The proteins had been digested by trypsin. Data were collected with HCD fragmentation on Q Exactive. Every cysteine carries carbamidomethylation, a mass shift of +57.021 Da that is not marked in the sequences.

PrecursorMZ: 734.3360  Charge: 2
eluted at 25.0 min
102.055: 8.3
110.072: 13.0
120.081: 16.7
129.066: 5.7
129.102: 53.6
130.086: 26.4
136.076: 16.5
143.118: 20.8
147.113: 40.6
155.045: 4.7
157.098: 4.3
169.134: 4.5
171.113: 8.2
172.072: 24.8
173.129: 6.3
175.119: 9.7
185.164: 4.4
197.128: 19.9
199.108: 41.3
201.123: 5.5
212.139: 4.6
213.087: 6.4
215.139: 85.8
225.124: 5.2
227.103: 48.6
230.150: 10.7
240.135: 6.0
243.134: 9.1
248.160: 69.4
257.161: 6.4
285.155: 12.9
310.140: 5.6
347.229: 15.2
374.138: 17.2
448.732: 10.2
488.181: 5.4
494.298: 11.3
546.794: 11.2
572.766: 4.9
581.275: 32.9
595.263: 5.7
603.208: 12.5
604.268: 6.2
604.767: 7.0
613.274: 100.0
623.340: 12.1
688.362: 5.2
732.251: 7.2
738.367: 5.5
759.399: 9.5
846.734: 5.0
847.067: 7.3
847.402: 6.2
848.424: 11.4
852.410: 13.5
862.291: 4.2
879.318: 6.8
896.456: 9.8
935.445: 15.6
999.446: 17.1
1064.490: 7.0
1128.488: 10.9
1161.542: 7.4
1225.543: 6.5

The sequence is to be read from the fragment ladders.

The precursor m/z of 734.3360 at charge 2+ translates to a neutral mass of 1466.657 Da.

The y series is read from the C-terminus and starts from water plus a proton (19.018):
y1 147.113: +128.095 = K
y2 248.160: +101.047 = T
y3 347.229: +99.069 = V
y4 494.298: +147.069 = F
y5 623.340: +129.042 = E
y6 738.367: +115.027 = D
y7 852.410: +114.043 = N
y8 999.446: +147.036 = M(+15.99)
y9 1128.488: +129.042 = E
y10 1225.543: +97.055 = P
What is left from the last y ion to MH+: 242.12 = maybe E + L/I, or K + N; order not shown

Sequence with mass gaps: [gap 242.12]PEM(+15.99)NDEFVTK.

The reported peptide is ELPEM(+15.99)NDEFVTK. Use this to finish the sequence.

The gap of 242.12 is EL, calculated 242.127.
The whole peptide comes to 1466.660 Da, against 1466.657 measured.

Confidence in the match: 99%
Peaks accounted for:
| m/z | ion |
|---|---|
| 613.274 | y10 2+ |
| 215.139 | a2 |
| 248.160 | y2 |
| 129.102 | y1-H2O |
| 227.103 | int(PE) |
| 199.108 | int(PE-CO) |
| 147.113 | y1 |
| 581.275 | y10-CH4SO 2+ |
| 130.086 | y1-NH3 |
| 374.138 | int(PEM(+15.99)) |
| 999.446 | y8 |
| 120.081 | Imm-F |
| 935.445 | y8-CH4SO |
| 347.229 | y3 |
| 852.410 | y7 |
| 603.208 | int(PEM(+15.99)ND) |
| 623.340 | y5 |
| 494.298 | y4 |
| 1128.488 | y9 |
| 230.150 | y2-H2O |
| 243.134 | b2 |
| 102.055 | a1 |
| 1161.542 | y10-CH4SO |
| 732.251 | int(PEM(+15.99)NDE) |
| 1064.490 | y9-CH4SO |
| 604.767 | y10-NH3 2+ |
| 1225.543 | y10 |
| 173.129 | int(VT-CO) |
| 604.268 | y10-H2O 2+ |
| 738.367 | y6 |
| 201.123 | int(VT) |
| 488.181 | int(PEM(+15.99)N) |
| 225.124 | b2-H2O |